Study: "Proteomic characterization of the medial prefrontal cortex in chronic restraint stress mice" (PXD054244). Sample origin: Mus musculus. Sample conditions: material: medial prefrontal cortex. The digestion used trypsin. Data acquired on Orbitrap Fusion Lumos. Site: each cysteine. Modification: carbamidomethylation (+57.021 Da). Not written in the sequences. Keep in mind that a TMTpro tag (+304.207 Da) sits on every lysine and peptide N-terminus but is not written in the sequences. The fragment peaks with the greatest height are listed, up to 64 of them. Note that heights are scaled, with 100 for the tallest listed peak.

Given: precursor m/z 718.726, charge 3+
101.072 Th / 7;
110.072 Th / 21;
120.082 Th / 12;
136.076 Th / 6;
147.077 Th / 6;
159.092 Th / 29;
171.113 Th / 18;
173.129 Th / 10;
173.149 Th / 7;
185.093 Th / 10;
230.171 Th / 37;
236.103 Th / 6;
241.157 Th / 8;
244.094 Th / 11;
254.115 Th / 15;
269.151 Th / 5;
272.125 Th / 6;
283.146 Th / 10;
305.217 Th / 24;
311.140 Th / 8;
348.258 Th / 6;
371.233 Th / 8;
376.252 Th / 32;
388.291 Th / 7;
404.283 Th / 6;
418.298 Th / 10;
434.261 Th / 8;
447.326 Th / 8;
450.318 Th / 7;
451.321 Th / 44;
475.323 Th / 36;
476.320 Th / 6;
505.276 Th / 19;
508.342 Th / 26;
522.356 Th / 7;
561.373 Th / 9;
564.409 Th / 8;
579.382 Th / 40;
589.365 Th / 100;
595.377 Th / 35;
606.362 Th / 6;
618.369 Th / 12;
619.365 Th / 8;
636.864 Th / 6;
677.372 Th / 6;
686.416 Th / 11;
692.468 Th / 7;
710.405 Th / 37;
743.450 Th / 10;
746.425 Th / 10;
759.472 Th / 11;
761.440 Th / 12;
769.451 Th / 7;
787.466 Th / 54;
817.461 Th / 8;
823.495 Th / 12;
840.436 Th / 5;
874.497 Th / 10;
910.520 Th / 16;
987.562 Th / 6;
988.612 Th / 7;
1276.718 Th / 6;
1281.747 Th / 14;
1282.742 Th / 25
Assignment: AVNPTPSSWSLDSGK (confidence 90%)
Share of listed intensity explained: 54%
Bond coverage: 11 of 14
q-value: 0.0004
Species: Mus musculus
Neutral mass: 2153.156 Da
Ions assigned:
imm W	159.092
internal PS	185.093
internal PSS-H2O	254.115
internal PSS	272.125
intact tag	305.217
a1	348.258
b1	376.252
a2	447.326
y1	451.321
b2	475.323
y2	508.342
a3	561.373
b3	589.365
y3	595.377
b4	686.416
y4	710.405
a5	759.472
b5-H2O	769.451
b5	787.466
y5	823.495
y13 2+	840.436
y6	910.520